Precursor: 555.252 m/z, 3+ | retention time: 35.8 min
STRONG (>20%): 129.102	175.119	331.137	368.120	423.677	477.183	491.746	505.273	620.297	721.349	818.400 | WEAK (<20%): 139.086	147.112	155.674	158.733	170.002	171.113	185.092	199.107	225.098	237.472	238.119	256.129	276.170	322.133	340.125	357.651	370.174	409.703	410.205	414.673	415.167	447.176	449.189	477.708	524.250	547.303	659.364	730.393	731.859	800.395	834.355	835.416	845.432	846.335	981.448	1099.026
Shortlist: {"HSDHPSANPTDSTAAR": "99%"}
Mods: none
Elemental formula: C66H102N24O27
Bond coverage: 9 of 15
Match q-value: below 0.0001
Measured neutral mass: 1662.734 Da
Peak labels: y1 175.119 | y5 505.273 | y6 620.297 | y7 721.349 | y8 818.400 | y8++ 409.703 | b2 225.098 | b3 340.125 | b4 477.183 | b6++ 331.137 | b8++ 423.677 | y8-H2O 800.395 | b6-H2O++ 322.133 | b7-H2O++ 357.651 | b8-H2O++ 414.673 | b8-NH3++ 415.167 | a4 449.189 | internal-PT-CO 171.113 | internal-PS 185.092 | internal-PT 199.107 | internal-PSA-H2O 238.119 | internal-PSA 256.129 | internal-PSAN 370.174 | y8++ isotope 410.205

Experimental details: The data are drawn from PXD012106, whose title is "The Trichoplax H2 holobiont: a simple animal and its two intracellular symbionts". Material from Trichoplax sp. H2 was analysed. Conditions of this sample: material: whole animals. Peptides were produced with trypsin as the protease. MS instrument: Q Exactive | fragmentation: HCD.